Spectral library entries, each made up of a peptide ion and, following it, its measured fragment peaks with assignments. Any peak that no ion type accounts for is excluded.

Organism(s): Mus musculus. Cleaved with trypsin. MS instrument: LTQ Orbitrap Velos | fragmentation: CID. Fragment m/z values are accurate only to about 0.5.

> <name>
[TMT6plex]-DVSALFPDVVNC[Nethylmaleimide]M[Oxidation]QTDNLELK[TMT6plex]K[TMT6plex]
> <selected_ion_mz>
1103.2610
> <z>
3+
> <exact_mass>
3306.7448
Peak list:
602.4=100 (b4)
715.4=64 (b5)
862.4=76 (b6)
863.6=50 (b6 M+1)
961.5=18 (y11++)
1074.6=42 (b8)
1088.5=76 (y5)
1223.6=82 (y16++)
1432.7=23 (y20++)
1466.9=59 (b21++)
Certainty: secure, 99%

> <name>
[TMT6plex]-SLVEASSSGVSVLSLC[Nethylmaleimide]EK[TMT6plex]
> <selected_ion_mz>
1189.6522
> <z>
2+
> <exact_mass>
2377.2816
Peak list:
402.2=10 (a2)
430.2=15 (b2)
529.4=20 (b3)
658.4=49 (b4)
659.5=25 (b4 M+1)
729.4=43 (b5)
730.4=10 (b5 M+1)
733.4=64 (y3)
734.3=20 (y3 M+1)
798.4=14 (b6-H2O)
816.5=25 (b6)
846.5=10 (y4)
885.5=15 (b7-H2O)
903.5=17 (b7)
933.4=54 (y5)
934.4=32 (y5 M+1)
990.5=17 (b8)
1029.5=16 (b9-H2O or y6-NH3)
1046.5=46 (y6)
1047.6=51 (b9)
1048.6=32 (b9 M+1)
1145.5=15 (y7)
1146.6=86 (b10)
1147.6=65 (b10 M+1)
1181.1=33 (prec-H2O++)
1232.5=81 (y8)
1233.5=100 (b11)
1234.6=48 (b11 M+1)
1332.7=20 (b12)
1333.6=11 (b12 M+1)
1388.7=37 (y10)
1445.7=18 (b13)
1475.8=38 (y11)
1562.8=20 (y12)
1649.9=30 (y13)
1720.9=30 (y14)
1849.9=13 (y15)
Certainty: secure, 99%

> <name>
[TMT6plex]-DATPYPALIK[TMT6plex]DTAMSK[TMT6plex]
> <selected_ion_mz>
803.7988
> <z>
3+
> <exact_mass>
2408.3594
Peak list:
345.2=24 (b1)
376.3=29 (y1)
416.2=17 (b2)
463.3=15 (y2)
489.2=16 (a3 or y9+++)
517.2=26 (b3)
665.5=16 (y4 or y14+++)
676.5=28 (y8++)
765.2=52 (b10++)
766.4=57 (y5)
767.5=31 (y5 M+1)
777.5=39 (b5)
817.2=63 (y11++)
822.9=100 (b11++)
864.8=14 (b12-NH3++)
873.1=19 (b12++)
881.4=49 (y6)
882.4=30 (y6 M+1)
908.7=28 (b13++)
945.5=49 (b7)
946.9=76 (y13++)
974.3=41 (b14++)
997.8=32 (y14++)
Certainty: secure, 99%

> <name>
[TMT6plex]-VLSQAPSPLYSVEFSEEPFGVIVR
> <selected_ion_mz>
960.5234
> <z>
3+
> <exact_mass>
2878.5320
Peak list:
387.3=19 (y3)
388.3=6 (y3 M+1)
442.4=8 (b2)
543.4=7 (y5)
704.7=14 (y12++)
727.6=32 (b12-H2O++)
728.5=36 (b5)
729.4=13 (b5 M+1)
787.4=63 (y7)
788.5=28 (y7 M+1)
801.3=32 (b13++)
874.8=27 (b14++)
916.4=42 (y8)
973.7=11 (b16-H2O++)
1045.5=17 (y9)
1132.5=17 (y10)
1133.5=13 (y10 M+1)
1198.1=10 (b20++)
1247.5=100 (b21++)
1279.6=13 (y11)
1285.7=11 (b10)
1304.0=22 (b22++)
1372.7=8 (b11)
1408.7=17 (y12)
1409.8=10 (y12 M+1)
1471.7=7 (b12)
Certainty: secure, 99%

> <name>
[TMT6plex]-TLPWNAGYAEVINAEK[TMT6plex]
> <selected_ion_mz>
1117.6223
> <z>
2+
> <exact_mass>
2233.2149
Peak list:
376.2=35 (y1)
444.3=64 (b2)
505.3=24 (y2)
576.3=20 (y3)
690.4=45 (y4)
727.6=24 (b4)
803.5=35 (y5)
824.6=20 (b5-NH3)
841.4=61 (b5)
896.2=39 (y14++)
902.4=74 (y6)
912.5=41 (b6)
969.4=33 (b7)
1031.5=35 (y7)
1085.6=39 (y8-NH3)
1102.8=60 (y8)
1109.4=100 (prec-NH3++)
1132.5=36 (b8)
1133.6=31 (b8 M+1)
1186.6=25 (b9-NH3)
1203.7=22 (b9)
1322.7=73 (y10)
1332.7=77 (b10)
1333.7=32 (b10 M+1)
1393.7=46 (y11)
1431.7=35 (b11)
1432.7=21 (b11 M+1)
1507.7=44 (y12)
1658.7=24 (b13)
1729.8=28 (b14)
1790.8=96 (y14)
1858.8=30 (b15)
Certainty: secure, 99%